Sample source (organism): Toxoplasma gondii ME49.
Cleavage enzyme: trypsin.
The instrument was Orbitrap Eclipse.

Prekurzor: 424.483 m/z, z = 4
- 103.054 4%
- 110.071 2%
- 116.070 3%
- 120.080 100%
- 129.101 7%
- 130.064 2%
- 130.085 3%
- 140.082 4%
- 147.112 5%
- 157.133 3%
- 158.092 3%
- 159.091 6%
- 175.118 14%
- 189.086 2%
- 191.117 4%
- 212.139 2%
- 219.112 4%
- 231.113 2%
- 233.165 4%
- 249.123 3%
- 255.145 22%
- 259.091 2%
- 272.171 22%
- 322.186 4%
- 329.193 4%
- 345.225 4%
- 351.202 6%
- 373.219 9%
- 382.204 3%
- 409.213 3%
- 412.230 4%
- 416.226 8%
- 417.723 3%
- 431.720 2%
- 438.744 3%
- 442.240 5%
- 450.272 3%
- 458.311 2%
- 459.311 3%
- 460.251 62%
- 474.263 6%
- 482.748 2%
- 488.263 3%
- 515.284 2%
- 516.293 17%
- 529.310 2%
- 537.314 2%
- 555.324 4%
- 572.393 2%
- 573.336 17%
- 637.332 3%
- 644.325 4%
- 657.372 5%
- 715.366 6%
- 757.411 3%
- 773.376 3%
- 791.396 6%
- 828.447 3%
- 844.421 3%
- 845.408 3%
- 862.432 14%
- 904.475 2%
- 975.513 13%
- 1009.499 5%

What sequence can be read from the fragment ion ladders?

The precursor is at m/z 424.483, its charge is 4+, and its neutral mass is 1693.903 Da.

Reading from the C-terminal end, the y series starts at water plus a proton (19.018):
y1 175.118: +156.100 = R
y2 272.171: +97.053 = P
y3 373.219: +101.048 = T
y4 460.251: +87.032 = S
y5 573.336: +113.085 = L/I
Going from the last y ion to the whole peptide (MH+): 1121.57 = an unresolved gap

b series read N-terminus first; origin at a proton (1.007):
b? 515.284: +514.277 = an unresolved gap
b? 644.325: +129.041 = E
b? 791.396: +147.071 = F
b? 862.432: +71.036 = A
b? 975.513: +113.081 = L/I

Given the precursor mass, the b ion at 975.513 and the y ion at 573.336 break bonds that are 147.07 apart: F

That gives (514.277 Da)EFALFLSTPR; these steps do not settle the rest. Mass does not tell L from I, so L stands for either.

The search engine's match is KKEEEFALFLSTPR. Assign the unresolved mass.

KKEE weighs 514.275, for the gap of 514.277.
The peptide's calculated mass is 1693.904 Da.

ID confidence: 99%
Peak annotations:
| m/z | ion |
|---|---|
| 120.080 | imm(F) |
| 129.101 | b_2 2+ |
| 158.092 | y_1-NH3 |
| 175.118 | y_1 |
| 189.086 | int(ST) |
| 191.117 | int(FA-CO) |
| 219.112 | int(FA) |
| 255.145 | y_2-NH3 |
| 259.091 | int(EE) |
| 272.171 | y_2 |
| 373.219 | y_3 |
| 431.720 | b_7 2+ |
| 442.240 | y_4-H2O |
| 460.251 | y_4 |
| 488.263 | b_8 2+ |
| 515.284 | b_4 |
| 555.324 | y_5-H2O |
| 573.336 | y_5 |
| 644.325 | b_5 |
| 773.376 | b_6-H2O |
| 791.396 | b_6 |
| 844.421 | b_7-H2O |
| 845.408 | b_7-NH3 |
| 862.432 | b_7 |
| 975.513 | b_8 |